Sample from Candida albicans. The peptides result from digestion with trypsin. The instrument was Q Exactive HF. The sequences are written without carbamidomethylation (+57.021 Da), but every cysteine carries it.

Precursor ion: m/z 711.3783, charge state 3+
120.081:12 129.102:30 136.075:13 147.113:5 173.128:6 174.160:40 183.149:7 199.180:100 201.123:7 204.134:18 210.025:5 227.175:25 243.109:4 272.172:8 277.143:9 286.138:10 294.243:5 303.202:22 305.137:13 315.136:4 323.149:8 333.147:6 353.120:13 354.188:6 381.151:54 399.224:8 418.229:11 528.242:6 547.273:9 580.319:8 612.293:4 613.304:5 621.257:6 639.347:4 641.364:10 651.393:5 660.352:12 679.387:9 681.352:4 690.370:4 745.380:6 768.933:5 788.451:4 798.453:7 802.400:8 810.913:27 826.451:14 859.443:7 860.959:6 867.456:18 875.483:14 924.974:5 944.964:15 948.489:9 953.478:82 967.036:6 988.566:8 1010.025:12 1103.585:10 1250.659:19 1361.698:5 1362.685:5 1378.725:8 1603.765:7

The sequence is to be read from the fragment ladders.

From precursor m/z 711.3783 and charge 3+, the neutral mass comes to 2131.113 Da.

Here is the y series, read from the C-terminus and starting from water plus a proton (19.018):
y1 147.113: +128.095 = K
y2 204.134: +57.021 = G
y3 303.202: +99.068 = V
y4 418.229: +115.027 = D
y5 547.273: +129.044 = E
y6 660.352: +113.079 = L/I
y7 788.451: +128.099 = K
y8 875.483: +87.032 = S
y9 988.566: +113.083 = L/I
y10 1103.585: +115.019 = D
y11 1250.659: +147.074 = F
y12 1378.725: +128.066 = Q
Remaining mass between the last y ion and MH+: 753.40 = a gap, left open

b series, read from the N-terminus, starting from a proton (1.007):
b2 227.175: +226.168 = a gap consistent with L/I + L/I
b4 399.224: +172.049 = maybe D + G; order not shown

Between the cleavages of b 399.224 and y 1378.725, by the precursor mass: 355.18 = a gap, left open

From these steps alone: <gap 226.168><gap 172.049><gap 355.18>QFDLSKLEDVGK. L = Leu or Ile.

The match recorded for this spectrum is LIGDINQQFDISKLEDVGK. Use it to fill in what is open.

- LI: calculated 226.168, observed 226.168
- GD: calculated 172.048, observed 172.049
- INQ: calculated 355.186, observed 355.18
Peptide mass: 2131.116 Da (calculated).

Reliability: 99%
Explained peaks: 120.081 is F immonium | 129.102 is y1-H2O | 147.113 is y1 | 173.128 is int IS-CO | 199.180 is a2 | 201.123 is int IS | 204.134 is y2 | 227.175 is b2 | 243.109 is int NQ | 286.138 is int IGD | 303.202 is y3 | 399.224 is b4 | 418.229 is y4 | 547.273 is y5 | 660.352 is y6 | 681.352 is y12-NH3++ | 745.380 is y13-NH3++ | 788.451 is y7 | 802.400 is y14-NH3++ | 810.913 is y14++ | 867.456 is y15++ | 875.483 is y8 | 924.974 is y16++ | 944.964 is y17-NH3++ | 953.478 is y17++ | 988.566 is y9 | 1010.025 is y18++ | 1103.585 is y10 | 1250.659 is y11 | 1361.698 is y12-NH3 | 1378.725 is y12